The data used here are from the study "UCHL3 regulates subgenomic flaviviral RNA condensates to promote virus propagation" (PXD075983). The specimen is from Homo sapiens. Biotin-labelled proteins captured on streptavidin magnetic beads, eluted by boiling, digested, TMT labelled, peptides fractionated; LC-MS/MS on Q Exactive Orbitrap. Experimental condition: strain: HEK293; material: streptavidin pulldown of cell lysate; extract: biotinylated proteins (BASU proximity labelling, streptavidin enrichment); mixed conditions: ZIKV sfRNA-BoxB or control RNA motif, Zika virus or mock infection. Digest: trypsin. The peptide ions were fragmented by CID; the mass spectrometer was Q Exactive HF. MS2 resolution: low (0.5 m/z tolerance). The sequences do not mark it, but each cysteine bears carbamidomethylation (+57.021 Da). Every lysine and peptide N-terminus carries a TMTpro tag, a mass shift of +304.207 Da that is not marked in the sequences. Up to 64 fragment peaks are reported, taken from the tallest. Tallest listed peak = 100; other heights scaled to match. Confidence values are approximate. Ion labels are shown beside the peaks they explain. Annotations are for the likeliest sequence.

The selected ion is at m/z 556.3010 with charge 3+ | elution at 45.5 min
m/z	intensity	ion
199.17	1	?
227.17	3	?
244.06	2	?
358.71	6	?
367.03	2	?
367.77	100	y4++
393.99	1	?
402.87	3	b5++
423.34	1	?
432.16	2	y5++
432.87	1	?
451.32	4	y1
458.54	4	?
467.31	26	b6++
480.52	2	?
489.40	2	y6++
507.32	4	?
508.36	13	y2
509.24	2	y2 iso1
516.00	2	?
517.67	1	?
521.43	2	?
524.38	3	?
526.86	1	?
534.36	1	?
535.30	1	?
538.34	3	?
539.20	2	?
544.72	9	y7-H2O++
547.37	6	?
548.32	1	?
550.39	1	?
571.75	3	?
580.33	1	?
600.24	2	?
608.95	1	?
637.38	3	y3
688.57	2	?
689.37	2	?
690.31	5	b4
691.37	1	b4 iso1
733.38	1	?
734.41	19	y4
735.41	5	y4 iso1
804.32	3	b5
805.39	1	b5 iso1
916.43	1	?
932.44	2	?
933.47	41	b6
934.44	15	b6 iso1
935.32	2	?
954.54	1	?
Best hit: AANENEPEGK (0.99)
PTMs: only the fixed ones
Elemental formula: C58[13C]14H117N15[15N]4O25
Calculated monoisotopic mass: 1665.8819 Da
Mass error: -0.4 ppm
Share of listed intensity explained: 78%
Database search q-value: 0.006
Source protein: Disks large-associated protein 5 (DLGAP5, Q15398)
Neutral mass: 1665.881 Da
Order not fixed by the main ion series: A1-E4